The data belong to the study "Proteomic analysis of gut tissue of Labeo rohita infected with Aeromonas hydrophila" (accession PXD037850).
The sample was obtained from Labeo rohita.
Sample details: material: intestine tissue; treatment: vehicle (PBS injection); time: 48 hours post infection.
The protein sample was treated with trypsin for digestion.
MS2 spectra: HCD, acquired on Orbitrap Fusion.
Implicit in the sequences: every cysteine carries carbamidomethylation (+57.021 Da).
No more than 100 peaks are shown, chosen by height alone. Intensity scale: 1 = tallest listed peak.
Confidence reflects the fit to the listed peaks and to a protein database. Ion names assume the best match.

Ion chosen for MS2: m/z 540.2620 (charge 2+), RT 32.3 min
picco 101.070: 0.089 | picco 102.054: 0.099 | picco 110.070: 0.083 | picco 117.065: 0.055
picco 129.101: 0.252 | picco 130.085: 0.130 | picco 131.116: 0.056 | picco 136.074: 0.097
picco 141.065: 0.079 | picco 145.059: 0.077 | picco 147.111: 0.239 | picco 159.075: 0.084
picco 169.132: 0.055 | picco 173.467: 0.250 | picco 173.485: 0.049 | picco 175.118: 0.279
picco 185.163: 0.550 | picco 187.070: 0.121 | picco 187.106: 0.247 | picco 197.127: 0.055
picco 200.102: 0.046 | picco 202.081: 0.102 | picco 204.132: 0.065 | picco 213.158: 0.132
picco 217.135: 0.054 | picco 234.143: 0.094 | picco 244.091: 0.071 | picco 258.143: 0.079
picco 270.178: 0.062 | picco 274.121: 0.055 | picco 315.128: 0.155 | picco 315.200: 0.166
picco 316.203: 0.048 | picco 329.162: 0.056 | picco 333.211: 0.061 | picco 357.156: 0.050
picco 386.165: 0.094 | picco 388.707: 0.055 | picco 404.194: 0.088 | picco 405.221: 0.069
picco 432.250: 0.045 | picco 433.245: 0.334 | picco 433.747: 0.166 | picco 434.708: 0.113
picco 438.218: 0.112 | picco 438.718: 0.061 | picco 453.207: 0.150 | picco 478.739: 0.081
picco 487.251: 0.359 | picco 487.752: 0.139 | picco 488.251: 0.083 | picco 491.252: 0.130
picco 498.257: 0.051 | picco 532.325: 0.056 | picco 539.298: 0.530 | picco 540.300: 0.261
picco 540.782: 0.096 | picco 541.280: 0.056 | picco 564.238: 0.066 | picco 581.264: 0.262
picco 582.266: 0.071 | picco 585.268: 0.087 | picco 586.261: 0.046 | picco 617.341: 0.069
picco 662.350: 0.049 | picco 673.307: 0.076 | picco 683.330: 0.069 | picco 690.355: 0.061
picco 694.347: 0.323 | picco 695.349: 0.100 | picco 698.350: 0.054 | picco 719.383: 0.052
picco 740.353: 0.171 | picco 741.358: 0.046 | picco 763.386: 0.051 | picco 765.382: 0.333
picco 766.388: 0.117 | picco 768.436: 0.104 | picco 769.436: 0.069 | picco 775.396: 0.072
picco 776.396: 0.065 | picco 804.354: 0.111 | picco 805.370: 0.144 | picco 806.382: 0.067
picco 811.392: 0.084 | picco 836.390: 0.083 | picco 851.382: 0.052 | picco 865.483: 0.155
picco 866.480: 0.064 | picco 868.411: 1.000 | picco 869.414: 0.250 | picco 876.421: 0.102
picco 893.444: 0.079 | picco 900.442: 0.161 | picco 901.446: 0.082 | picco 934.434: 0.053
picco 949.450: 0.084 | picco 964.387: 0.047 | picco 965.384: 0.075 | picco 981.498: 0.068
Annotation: 765.382 [y6]; 694.347 [y5]; 175.118 [y1]; 581.264 [y4]; 315.128 [b3]; 453.207 [y3]; 187.070 [b2]; 766.388 [y6 isotope]; 438.218 [y7-18(2+)]; 876.421 [y7-17]; 695.349 [y5 isotope]; 136.074 [imm Y]; 386.165 [b4]; 101.070 [imm Q]; 159.075 [a2]; 893.444 [y7]; 582.266 [y4 isotope]; 564.238 [y4-17]; 438.718 [y7-18(2+) isotope]
Best hit: ADQALQYDR, 99%
Formula: C45H70N14O17 | Monoisotopic mass: 1078.5043 Da | Mass error: +4.7 ppm | Bonds covered: 6 of 8 | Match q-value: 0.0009 | Neutral mass: 1078.509 Da | Residues whose order the peaks leave open: A1-D2, Y7-D8
Likely co-fragmented peptide: VIGAGNAWHR, charge 2, m/z 540.79; its peaks: 213.158 [b2]; 270.178 [b3]; 498.257 [y3]; 683.330 [y5]; 740.353 [y6]; 811.392 [y7]; 868.411 [y8]; 981.498 [y9]